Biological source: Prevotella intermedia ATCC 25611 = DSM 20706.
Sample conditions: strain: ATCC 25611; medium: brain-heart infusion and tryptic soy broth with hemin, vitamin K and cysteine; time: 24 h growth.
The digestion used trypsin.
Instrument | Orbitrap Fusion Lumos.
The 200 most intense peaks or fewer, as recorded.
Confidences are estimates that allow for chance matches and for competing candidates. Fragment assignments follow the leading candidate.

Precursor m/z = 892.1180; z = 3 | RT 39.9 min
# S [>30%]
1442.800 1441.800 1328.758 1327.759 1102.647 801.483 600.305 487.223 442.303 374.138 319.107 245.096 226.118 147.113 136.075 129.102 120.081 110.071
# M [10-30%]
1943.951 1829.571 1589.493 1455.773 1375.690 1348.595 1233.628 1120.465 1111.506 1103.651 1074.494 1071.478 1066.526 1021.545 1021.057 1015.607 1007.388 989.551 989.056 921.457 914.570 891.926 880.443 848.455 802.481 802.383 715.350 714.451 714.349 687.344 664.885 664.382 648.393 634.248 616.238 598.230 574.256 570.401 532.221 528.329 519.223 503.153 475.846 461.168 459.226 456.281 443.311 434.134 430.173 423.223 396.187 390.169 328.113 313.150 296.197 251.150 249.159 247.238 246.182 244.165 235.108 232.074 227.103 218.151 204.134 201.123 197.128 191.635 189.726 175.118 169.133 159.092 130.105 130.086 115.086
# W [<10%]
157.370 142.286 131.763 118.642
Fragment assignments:
mz,ion
147.113,y1 +K
246.182,y2 +V
442.303,y4 +PV
570.401,y5 +K
714.451,y7 +GS
801.483,y8 +S
914.570,y9 +I
1015.607,y10 +T
1102.647,y11 +S
1327.759,y13 +PQ
664.382,y13^2
1441.800,y14 +N
1021.057,y19^2
232.074,b2 +C(+71.04)G
319.107,b3 +S
434.134,b4 +D
634.248,b6 +LS
1007.388,b9 +PM(+15.99)E
1120.465,b10 +L
129.102,y1-H2O
130.086,y1-NH3
989.056,y19-CH4SO^2
616.238,b6-H2O
296.197,int PVV
313.150,int PQS
374.138,int PM(+15.99)E
390.169,int M(+15.99)EL
461.168,int SPM(+15.99)E
487.223,int PM(+15.99)EL
600.305,int PM(+15.99)ELI
714.349,int PM(+15.99)ELIN
130.105,y1-H2O iso1
664.885,y13^2 iso1
715.350,int PM(+15.99)ELIN iso1
802.481,y8 iso1
989.551,y19-CH4SO^2 iso1
1103.651,y11 iso1
1328.758,y13 iso1
1442.800,y14 iso1
Plausible peptides: {"C(+71.04)GSDLSPM(+15.99)ELINPQSTISGSKPVVK": 0.70}
Observed mass: 2673.332 Da